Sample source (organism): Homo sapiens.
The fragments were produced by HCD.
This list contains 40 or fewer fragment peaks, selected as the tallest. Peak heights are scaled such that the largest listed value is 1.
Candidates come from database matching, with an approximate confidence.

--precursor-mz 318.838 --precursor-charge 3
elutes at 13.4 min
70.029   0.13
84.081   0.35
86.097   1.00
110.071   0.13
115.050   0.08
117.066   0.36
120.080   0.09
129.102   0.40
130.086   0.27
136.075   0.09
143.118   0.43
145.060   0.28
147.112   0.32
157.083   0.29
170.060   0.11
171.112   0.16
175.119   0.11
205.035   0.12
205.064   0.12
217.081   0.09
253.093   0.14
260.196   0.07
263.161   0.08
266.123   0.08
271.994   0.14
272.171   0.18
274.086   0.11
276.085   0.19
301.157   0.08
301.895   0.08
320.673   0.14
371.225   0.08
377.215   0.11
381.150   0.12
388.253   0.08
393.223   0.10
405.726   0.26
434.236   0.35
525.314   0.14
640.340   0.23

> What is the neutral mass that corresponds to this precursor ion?
M = (m/z − 1.00728) × 3 = 953.492 Da.

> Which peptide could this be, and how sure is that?
* SGGLDHQLK - 99%

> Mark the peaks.
84.08: imm. K-NH3
86.10: imm. L/I
110.07: imm. H
115.05: internal-GG
117.07: a2
129.10: y1-H2O
130.09: y1-NH3
143.12: internal-GL-CO
145.06: b2
147.11: y1
171.11: internal-GL
253.09: internal-DH
260.20: y2
263.16: y4 2+
266.12: internal-HQ
320.67: y5 2+
371.23: y3-NH3
377.22: y6 2+
381.15: internal-DHQ
388.25: y3
405.73: y7 2+
434.24: y8 2+
525.31: y4
640.34: y5

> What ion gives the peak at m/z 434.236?
That peak, m/z 434.236, is y8 2+: the last 8 residues (GGLDHQLK), charge 2+.

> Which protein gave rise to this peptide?
Mitotic checkpoint protein BUB3 (BUB3, O43684), residues 72 to 80.